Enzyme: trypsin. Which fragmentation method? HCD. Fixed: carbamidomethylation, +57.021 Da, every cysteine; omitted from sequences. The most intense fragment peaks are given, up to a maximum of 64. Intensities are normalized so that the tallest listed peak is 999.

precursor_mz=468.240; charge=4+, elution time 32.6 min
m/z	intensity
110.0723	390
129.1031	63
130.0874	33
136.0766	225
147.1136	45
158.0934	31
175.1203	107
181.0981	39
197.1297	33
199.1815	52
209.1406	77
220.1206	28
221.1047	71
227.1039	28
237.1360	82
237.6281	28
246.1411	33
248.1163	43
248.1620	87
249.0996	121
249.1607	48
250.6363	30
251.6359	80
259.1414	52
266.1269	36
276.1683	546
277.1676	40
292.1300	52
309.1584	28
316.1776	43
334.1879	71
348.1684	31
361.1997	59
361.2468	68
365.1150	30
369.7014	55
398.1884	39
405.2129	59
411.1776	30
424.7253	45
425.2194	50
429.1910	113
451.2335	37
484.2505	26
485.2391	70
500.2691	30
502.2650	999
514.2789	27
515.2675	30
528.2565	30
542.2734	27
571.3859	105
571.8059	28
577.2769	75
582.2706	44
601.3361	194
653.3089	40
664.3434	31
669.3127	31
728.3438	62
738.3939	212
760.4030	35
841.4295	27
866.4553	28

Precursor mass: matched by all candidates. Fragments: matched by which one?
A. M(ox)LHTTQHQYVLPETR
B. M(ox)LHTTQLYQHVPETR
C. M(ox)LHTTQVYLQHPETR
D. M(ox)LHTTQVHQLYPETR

Option B. The counts of b and y ions that match are 8 for A, 14 for B, 8 for C and 8 for D.

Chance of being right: 0.99
Assignments: H immonium at 110.07; Y immonium at 136.08; y1-17 at 158.09; y1 at 175.12; b2-64 at 197.13; int. HV-28 at 209.14; int. PE at 227.10; int. HV at 237.14; y4^2+ at 251.64; y2-17 at 259.14; int. QH at 266.13; y2 at 276.17; int. YQ at 292.13; b3-64 at 334.19; y6^2+ at 369.70; b3 at 398.19; y3 at 405.21; y7-18^2+ at 424.73; y7-17^2+ at 425.22; int. YQH at 429.19; y4-18 at 484.25; y4-17 at 485.24; y4 at 502.27; y8^2+ at 515.27; int. YQHV at 528.26; int. LYQH at 542.27; y9^2+ at 571.81; b5-18 at 582.27; y5 at 601.34; b6-64 at 664.34; b6 at 728.34; y6 at 738.39; b7 at 841.43; y7 at 866.46